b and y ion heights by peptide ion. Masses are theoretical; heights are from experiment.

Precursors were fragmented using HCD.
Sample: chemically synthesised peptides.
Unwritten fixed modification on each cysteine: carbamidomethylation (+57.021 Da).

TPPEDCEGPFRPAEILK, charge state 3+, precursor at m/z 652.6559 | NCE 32
147.113 190 y1
199.108 270 b2
260.197 150 y2
296.160 20 b3
373.281 60 y3
564.332 90 y10++
628.854 20 y11++
670.413 50 y6
708.869 100 y12++
727.822 20 b13++
766.382 150 y13++
826.515 10 y7
830.904 120 y14++
848.885 10 b15++
879.430 999 y15++
927.956 30 y16++
1070.636 20 y9
1127.657 60 y10
1256.700 10 y11
1416.730 10 y12
1531.757 20 y13

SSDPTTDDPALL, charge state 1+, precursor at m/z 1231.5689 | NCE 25
245.186 40 y2
387.151 20 b4
413.276 490 y4
488.199 60 b5
528.303 140 y5
589.246 80 b6
643.330 30 y6
704.273 170 b7
744.377 90 y7
819.300 759 b8
916.353 80 b9
942.478 430 y9
987.390 480 b10
1057.505 90 y10
1100.474 999 b11

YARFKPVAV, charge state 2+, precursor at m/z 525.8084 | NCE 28
118.086 80 y1
189.123 310 y2
235.108 40 b2
288.192 10 y3
333.690 50 b5++
382.216 220 b6++
385.245 200 y4
391.209 80 b3
431.750 979 b7++
444.277 10 y8++
467.269 999 b8++
538.277 50 b4
660.408 20 y6
666.372 669 b5
763.425 20 b6
862.493 360 b7
933.531 50 b8

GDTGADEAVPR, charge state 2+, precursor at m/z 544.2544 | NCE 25
173.056 70 b2
175.119 40 y1
272.172 999 y2
274.103 160 b3
331.125 60 b4
371.240 230 y3
379.196 10 y7++
402.162 200 b5
407.706 20 y8++
442.277 280 y4
458.230 500 y9++
515.744 10 y10++
517.189 50 b6
571.320 230 y5
646.231 40 b7
686.347 549 y6
717.269 70 b8
757.384 220 y7
814.405 370 y8
816.337 120 b9
915.453 60 y9